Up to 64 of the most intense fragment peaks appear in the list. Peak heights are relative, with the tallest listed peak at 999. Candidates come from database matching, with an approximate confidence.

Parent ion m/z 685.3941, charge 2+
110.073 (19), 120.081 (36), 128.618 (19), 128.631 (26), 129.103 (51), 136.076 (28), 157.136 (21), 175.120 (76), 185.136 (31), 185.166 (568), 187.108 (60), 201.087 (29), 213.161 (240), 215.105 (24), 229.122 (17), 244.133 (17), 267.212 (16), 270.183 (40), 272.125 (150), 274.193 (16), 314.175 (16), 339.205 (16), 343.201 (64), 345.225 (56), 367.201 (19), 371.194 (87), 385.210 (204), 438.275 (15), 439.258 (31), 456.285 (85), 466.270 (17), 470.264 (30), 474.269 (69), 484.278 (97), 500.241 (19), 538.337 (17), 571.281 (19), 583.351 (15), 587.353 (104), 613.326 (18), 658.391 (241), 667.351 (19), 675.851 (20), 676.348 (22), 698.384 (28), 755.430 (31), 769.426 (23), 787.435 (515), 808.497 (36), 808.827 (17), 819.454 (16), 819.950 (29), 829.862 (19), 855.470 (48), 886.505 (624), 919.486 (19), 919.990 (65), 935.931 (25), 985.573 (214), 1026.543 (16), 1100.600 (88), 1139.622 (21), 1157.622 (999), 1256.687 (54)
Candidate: LVGDVVEAIEAVR
Assignment confidence: near certain, 99%
Formula: C60H104N16O20
Theoretical neutral mass: 1368.7613 Da
Precursor mass error: +9.0 ppm
Bond coverage: 11 of 12
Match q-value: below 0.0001
Measured neutral mass: 1368.774 Da
Residues the ladder does not order: A11-V12
Explained peaks: 1157.62 = y_11 | 886.51 = y_8 | 185.17 = a_2 | 787.44 = y_7 | 658.39 = y_6 | 213.16 = b_2 | 985.57 = y_9 | 385.21 = b_4 | 272.13 = internal VGD | 587.35 = y_5 | 484.28 = b_5 | 1100.60 = y_10 | 371.19 = internal VGDV | 456.29 = a_5 | 175.12 = y_1 | 474.27 = y_4 | 187.11 = internal DV-CO | 345.23 = y_3 | 1256.69 = y_12 | 270.18 = b_3 | 201.09 = internal EA | 215.11 = internal DV | 769.43 = y_7-H2O | 367.20 = b_4-H2O | 466.27 = b_5-H2O | 314.18 = internal DVV | 583.35 = b_6

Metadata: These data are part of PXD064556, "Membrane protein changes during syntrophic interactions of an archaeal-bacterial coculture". The study covers Nitratidesulfovibrio vulgaris str. Hildenborough and Methanococcus maripaludis S2. Sample conditions: material: whole cells; medium: CCMA medium, anaerobic, 37 °C; time: stationary phase. Enzyme used for proteolysis: trypsin. The fragmentation method was HCD, and the measurements were made on Orbitrap Exploris 480.